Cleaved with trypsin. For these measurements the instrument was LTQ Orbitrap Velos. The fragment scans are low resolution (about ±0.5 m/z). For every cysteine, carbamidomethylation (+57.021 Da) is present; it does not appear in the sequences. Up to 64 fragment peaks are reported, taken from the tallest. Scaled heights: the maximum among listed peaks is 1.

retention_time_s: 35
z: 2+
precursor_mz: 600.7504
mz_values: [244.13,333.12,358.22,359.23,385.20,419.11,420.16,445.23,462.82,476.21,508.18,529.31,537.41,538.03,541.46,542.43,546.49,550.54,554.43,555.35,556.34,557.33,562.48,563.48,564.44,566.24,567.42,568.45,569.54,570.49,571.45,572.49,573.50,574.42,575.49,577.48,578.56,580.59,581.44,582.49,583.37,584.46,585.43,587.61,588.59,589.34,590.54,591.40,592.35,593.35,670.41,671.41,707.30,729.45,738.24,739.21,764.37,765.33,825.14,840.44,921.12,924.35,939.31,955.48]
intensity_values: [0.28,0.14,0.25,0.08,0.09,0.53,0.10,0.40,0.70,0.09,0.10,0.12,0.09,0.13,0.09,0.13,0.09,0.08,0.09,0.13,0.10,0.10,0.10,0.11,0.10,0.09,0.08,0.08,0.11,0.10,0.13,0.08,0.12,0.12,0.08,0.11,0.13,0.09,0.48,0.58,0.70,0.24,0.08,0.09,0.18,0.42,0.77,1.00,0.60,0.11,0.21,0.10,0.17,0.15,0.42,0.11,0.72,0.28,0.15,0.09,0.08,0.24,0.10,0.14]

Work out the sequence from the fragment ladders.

The precursor's neutral mass is 1199.486 Da, given m/z 600.7504 and charge 2+.

Series: y; read from: C-terminus; start: water plus a proton (19.018):
y2 244.13: +225.11 = possibly K/Q + P (order not shown)
y3 358.22: +114.09 = N
y4 445.23: +87.01 = S
y5 592.35: +147.12 = F
y6 707.30: +114.95 = D
y7 764.37: +57.07 = G
y8 924.35: +159.98 = C(+57.02)
Interval from the last y ion to the full peptide (MH+): 276.14 = possibly E + F, or E + M(+15.99), or L/I + Y (order not shown)

Combined: (276.14 Da)CGDFSN(225.11 Da). These steps give only the mass of each gap.

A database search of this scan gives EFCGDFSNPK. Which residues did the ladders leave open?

Gap 276.14 -> EF (276.111)
Gap 225.11 -> PK (225.148)
Whole peptide: calculated 1199.492 Da, measured 1199.486.

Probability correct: 99%
Fragment matches:
244.13 → y2
358.22 → y3
359.23 → y3 isotope
419.11 → b3-H2O
420.16 → b3-H2O isotope
445.23 → y4
462.82 → y8++
476.21 → b4-H2O
591.40 → precursor-H2O++
592.35 → y5
593.35 → y5 isotope
707.30 → y6
738.24 → b6-H2O
739.21 → b6-H2O isotope
764.37 → y7
765.33 → y7 isotope
924.35 → y8
939.31 → b8-H2O